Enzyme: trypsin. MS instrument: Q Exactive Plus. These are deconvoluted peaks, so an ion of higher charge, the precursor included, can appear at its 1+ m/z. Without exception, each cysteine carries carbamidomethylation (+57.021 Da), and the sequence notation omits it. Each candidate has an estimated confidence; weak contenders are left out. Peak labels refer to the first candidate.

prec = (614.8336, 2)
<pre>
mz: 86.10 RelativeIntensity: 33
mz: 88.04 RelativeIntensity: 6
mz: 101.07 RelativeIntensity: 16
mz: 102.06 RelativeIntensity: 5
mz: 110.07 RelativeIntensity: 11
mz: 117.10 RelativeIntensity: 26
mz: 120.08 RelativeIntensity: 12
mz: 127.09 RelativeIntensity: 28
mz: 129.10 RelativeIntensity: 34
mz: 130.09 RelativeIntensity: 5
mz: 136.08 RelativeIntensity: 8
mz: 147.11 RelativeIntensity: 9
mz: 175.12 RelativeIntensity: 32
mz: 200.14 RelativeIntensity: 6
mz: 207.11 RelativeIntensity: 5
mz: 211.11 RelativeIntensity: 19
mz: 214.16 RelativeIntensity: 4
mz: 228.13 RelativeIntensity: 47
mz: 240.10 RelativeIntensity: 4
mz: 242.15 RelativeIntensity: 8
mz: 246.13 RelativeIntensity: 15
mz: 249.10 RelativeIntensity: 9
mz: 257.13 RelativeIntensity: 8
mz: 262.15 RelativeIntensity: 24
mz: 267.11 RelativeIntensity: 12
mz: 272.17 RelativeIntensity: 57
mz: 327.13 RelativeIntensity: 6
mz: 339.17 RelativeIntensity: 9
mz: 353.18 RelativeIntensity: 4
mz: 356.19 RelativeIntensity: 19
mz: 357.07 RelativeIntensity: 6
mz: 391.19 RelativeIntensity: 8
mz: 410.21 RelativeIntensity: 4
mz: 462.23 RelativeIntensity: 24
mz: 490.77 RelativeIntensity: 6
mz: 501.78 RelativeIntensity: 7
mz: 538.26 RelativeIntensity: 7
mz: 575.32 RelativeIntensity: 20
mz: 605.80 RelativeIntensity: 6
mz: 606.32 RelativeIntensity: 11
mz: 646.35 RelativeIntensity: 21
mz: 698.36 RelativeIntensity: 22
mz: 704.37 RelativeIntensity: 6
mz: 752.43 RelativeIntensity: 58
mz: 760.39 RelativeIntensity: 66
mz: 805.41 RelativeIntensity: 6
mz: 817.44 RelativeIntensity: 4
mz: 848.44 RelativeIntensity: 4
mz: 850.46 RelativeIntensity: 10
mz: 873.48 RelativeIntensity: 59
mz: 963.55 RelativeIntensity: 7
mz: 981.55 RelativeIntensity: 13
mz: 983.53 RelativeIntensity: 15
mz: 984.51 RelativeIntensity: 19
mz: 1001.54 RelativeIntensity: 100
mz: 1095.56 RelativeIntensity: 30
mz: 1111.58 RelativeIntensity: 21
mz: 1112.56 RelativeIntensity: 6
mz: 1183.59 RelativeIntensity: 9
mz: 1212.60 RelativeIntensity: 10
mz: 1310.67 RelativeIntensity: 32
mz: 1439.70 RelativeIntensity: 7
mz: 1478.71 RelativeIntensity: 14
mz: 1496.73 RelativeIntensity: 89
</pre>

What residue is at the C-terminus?
It is arginine (R).

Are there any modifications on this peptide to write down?
The answer is no.

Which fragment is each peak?
y1 +R: 175.12
y2 +S: 262.15
y3 +E: 391.19
y4 +A: 462.23
y5 +L: 575.32
y6 +A: 646.35
y7 +N: 760.39
y8 +L: 873.48
y9 +Q: 1001.54
b2 +VQ: 228.13
b3 +Q: 356.19
y9-18: 983.53
y9-17: 984.51
y10-18: 1111.58
b2-17: 211.11
b3-17: 339.17
a2: 200.14
precursor-17^2: 606.32
internal-QL-28: 214.16
internal-QL: 242.15
internal-QQ: 257.13
Imm-L/I: 86.10
Imm-Q: 101.07
Imm-E: 102.06

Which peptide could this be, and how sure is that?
{"VQQLNALAESR": 0.99}

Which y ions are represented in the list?
y1, y2, y3, y4, y5, y6, y7, y8 and y9.

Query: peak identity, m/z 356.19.
The m/z 356.19 peak is b3, meaning the first 3 residues (VQQ), charge 1+.

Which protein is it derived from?
L-glyceraldehyde 3-phosphate reductase (mgrA, A0A7H8UES7), residues 263 to 273.